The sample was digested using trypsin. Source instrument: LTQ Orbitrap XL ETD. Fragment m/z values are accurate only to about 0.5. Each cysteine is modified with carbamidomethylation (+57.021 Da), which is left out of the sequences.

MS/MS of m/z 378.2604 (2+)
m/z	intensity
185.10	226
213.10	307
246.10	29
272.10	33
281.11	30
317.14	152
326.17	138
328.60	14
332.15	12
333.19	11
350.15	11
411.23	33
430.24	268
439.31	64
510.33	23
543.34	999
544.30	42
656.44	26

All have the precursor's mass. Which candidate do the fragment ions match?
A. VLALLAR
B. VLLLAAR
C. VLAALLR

Selected: B, VLLLAAR. b and y ions matched: 7 for A, 11 for B and 5 for C.

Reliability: confident, 99%
Matched peaks:
y2 246.10
y3 317.14
y4 430.24
y5 543.34
y5^2 272.10
y6 656.44
b2 213.10
b3 326.17
b4 439.31
b5 510.33
a2 185.10
a4 411.23
y5+i 544.30